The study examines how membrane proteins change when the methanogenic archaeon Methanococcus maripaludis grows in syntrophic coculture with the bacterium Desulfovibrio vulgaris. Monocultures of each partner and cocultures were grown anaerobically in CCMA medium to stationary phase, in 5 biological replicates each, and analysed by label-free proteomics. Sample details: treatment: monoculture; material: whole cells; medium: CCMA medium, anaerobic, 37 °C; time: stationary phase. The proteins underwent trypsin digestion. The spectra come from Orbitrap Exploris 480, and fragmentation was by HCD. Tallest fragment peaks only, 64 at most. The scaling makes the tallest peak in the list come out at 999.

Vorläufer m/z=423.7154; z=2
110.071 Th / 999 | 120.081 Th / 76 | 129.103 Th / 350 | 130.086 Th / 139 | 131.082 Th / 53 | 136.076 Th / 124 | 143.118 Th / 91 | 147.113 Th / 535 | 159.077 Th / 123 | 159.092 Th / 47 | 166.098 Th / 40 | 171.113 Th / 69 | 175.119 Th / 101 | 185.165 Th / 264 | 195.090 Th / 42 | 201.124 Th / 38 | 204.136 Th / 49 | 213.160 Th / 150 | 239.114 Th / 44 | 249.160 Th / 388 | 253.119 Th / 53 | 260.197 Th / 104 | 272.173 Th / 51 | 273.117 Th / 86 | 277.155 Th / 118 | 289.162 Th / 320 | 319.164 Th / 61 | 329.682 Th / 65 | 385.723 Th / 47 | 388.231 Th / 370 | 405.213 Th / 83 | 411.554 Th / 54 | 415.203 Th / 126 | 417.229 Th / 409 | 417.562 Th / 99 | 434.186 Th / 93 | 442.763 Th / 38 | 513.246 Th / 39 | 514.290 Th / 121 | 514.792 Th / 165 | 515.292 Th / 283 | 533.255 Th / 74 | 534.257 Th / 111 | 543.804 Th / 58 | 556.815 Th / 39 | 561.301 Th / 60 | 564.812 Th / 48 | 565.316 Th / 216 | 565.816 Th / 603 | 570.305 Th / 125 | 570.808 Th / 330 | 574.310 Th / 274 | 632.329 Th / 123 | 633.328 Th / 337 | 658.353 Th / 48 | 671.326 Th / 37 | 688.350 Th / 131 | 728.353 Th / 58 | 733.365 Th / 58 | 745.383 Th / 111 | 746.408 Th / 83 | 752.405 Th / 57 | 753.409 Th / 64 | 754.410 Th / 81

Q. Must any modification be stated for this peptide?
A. No, there is none to report.

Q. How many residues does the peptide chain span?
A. Residue count: 8.

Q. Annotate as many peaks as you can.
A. 388.231: y4, 289.162: y3, 574.310: y5, 688.350: y6, 415.203: parent-NH3++, 159.077: b2, 745.383: y7, 175.119: y1, 273.117: b3, 728.353: y7-NH3, 131.082: a2, 159.092: Imm-W, 671.326: y6-NH3

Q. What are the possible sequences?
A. TGNWVGGR, almost certain

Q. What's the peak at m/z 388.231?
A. The ion y4 accounts for m/z 388.231: the last 4 residues (VGGR), charge 1+.

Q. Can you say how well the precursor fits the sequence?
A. The expected m/z is 423.7145, making the error +2.2 ppm.

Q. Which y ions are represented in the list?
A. y1, y3, y4, y5, y6 and y7.